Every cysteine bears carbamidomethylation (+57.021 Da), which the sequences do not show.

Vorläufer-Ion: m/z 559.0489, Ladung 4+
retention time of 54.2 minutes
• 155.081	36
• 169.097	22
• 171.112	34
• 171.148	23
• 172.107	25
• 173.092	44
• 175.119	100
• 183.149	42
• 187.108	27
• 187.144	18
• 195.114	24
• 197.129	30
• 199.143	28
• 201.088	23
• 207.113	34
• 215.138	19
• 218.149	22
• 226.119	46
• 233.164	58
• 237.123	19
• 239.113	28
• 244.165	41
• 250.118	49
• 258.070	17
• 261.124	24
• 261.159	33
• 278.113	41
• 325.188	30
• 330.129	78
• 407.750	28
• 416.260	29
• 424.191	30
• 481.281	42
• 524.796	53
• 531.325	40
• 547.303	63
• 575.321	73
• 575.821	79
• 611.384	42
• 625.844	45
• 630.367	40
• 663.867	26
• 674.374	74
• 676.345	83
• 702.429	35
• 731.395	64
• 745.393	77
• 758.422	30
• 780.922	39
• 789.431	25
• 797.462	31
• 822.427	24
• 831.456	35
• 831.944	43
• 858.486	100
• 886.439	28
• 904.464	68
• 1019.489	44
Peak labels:
m/z 175.119: y1 +R
m/z 407.750: y7++
m/z 481.281: y8++ +F
m/z 524.796: y9++ +S
m/z 575.321: y10++ +T
m/z 625.844: y11++ +T
m/z 674.374: y12++ +P
m/z 731.395: y13++ +N
m/z 780.922: y14++ +V
m/z 831.456: y15++ +T
m/z 173.092: b2 +AT
m/z 886.439: b8
m/z 797.462: y7-NH3
m/z 155.081: b2-H2O
m/z 575.821: y10++ M+1
Best hit: ATYVHTVNPTTSFGAELIRR
Match probability: 99%
Chemical formula: C99H157N29O30
Calculated monoisotopic mass: 2232.1651 Da
Precursor error: +0.6 ppm
Share of listed intensity explained: 32%
Protein: Mitochondrial outer membrane protein porin 4 (VDAC4, Q9FKM2)
Protein positions: 184-203
Precursor neutral mass: 2232.166 Da
Order not shown by the fragments: A1-T2, Y3-H5, G14-R19

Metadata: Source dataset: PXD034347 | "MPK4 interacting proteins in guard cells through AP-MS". This sample is of Arabidopsis thaliana origin. Conditions of this sample: treatment: bait: anti-FLAG immunoprecipitation; extract: anti-FLAG immunoprecipitate. For digestion, trypsin was used. MS2 spectra: HCD, acquired on Q Exactive.